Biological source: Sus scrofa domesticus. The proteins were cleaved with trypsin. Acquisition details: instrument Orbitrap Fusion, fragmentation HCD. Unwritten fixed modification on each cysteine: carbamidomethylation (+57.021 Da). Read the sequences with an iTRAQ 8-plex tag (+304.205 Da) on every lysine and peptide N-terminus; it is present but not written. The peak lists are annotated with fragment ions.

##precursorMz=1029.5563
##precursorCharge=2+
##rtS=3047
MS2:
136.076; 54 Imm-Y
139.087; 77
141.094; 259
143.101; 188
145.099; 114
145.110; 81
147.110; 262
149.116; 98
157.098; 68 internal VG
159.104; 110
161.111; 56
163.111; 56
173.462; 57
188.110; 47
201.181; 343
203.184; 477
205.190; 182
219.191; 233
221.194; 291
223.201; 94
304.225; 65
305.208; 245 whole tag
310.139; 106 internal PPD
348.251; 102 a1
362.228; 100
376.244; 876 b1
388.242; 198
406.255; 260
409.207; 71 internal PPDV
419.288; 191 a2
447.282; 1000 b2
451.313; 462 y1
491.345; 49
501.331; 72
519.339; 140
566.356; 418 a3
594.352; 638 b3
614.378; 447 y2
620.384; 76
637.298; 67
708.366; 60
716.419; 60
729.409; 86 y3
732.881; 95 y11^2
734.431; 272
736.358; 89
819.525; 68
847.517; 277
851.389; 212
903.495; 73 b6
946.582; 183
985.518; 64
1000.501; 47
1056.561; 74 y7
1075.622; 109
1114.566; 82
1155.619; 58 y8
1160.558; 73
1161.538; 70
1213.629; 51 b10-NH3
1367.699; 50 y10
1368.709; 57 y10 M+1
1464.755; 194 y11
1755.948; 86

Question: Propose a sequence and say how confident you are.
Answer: AAFPPDVGGNVDYK
Reliability: 99%

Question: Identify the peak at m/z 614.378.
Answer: You are looking at y2 at m/z 614.378, which corresponds to the last 2 residues (YK), charge 1+.

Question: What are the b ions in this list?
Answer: b1, b2, b3 and b6.

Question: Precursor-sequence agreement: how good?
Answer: With a calculated m/z of 1029.5594, the error comes to -3.0 ppm.

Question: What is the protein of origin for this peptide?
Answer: Myosin light chain phosphorylatable fast skeletal muscle protein (Mylpf, Q19AA7), residues 141 to 154 (shared; other genes: 2).